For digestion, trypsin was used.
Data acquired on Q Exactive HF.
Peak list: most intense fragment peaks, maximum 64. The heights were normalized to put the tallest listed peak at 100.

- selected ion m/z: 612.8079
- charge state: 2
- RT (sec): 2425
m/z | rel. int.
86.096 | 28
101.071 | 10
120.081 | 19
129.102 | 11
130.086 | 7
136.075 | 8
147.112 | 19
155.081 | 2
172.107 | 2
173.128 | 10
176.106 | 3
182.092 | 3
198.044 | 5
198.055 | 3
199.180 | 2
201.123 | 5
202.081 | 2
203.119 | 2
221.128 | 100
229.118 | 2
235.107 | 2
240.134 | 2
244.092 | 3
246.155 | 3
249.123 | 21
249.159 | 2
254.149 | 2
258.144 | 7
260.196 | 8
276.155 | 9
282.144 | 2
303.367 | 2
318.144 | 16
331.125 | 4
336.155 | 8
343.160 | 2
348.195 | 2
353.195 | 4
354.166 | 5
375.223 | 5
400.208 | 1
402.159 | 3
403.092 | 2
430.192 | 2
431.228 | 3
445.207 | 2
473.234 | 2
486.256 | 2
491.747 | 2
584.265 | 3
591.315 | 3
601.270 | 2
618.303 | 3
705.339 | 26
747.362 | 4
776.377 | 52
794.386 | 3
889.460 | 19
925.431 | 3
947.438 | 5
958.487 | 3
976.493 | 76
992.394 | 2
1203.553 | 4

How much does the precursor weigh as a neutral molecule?
M = (m/z − 1.00728) × 2 = 1223.601 Da.

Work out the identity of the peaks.
147.11 y1 +K | 276.16 y2 +E | 375.22 y3 +V | 618.30 y5 +NE | 705.34 y6 +S | 776.38 y7 +A | 889.46 y8 +L | 976.49 y9 +S | 249.12 b2 +TF | 336.16 b3 +S | 129.10 y1-H2O | 130.09 y1-NH3 | 258.14 y2-H2O | 486.26 y4-H2O | 958.49 y9-H2O | 318.14 b3-H2O | 431.23 b4-H2O | 221.13 a2 | 173.13 internal SL-CO | 201.12 internal SL | 202.08 internal SN | 229.12 internal EV | 235.11 internal FS | 244.09 internal NE | 331.13 internal SNE | 343.16 internal NEV | 402.16 internal ASNE | 430.19 internal SNEV | 86.10 L/I immonium | 120.08 F immonium

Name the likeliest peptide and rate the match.
* TFSLASNEVEK - 0.99

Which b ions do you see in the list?
b2 and b3.

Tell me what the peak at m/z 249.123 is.
The peak at m/z 249.123 is b2: the first 2 residues (TF), charge 1+.